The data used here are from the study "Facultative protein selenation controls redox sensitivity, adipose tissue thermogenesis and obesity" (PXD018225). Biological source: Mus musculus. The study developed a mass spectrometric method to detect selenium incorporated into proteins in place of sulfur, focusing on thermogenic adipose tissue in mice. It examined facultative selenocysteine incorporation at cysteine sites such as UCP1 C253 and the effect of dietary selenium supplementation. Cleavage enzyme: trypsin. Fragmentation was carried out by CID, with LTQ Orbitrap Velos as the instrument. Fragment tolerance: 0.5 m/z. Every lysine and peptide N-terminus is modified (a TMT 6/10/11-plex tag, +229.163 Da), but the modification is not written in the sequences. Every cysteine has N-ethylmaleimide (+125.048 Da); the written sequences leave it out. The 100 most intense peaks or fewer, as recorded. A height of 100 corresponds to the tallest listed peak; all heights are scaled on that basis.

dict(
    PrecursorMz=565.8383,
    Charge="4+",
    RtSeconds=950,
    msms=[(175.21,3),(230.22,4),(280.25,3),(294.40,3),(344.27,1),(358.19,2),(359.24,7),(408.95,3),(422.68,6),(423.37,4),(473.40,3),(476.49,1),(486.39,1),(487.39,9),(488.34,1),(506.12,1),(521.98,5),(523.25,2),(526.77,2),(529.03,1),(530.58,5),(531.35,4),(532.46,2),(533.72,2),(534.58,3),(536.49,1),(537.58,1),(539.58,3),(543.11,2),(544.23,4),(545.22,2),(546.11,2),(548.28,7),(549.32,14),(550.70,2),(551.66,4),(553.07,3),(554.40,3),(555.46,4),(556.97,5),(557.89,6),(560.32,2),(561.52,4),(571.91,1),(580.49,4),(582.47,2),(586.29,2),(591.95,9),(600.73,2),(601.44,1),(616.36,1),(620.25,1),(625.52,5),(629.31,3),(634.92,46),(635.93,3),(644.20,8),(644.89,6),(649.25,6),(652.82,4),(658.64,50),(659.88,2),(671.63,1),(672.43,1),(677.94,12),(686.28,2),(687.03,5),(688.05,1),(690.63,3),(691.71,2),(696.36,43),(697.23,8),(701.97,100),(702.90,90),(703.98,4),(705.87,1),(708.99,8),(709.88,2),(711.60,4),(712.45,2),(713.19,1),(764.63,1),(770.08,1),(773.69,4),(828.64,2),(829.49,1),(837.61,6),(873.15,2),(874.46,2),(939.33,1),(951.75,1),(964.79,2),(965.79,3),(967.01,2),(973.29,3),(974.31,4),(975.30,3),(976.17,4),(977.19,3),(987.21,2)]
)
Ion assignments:
y1	175.21
y3	359.24
y6 2+ or b4 2+	487.39
b8 3+	549.32
b6 2+	580.49
b9 3+ or y8-H2O 2+	591.95
b10 3+	634.92
b11 3+	658.64
b12 3+	696.36
y10 2+	708.99
y12 2+	837.61
Peptide candidates:
  KQEESVQKQEAIR - 99%
Modified residues: only the fixed ones | Molecular formula: C89[13C]12H173N24[15N]3O30 | Matched intensity: 31% | Cleavages seen: 7 of 12 | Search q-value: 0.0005 | Protein's organism: Mus musculus | Order taken from the database: Q2-E3, E4-V6, Q7-K8, Q9-E10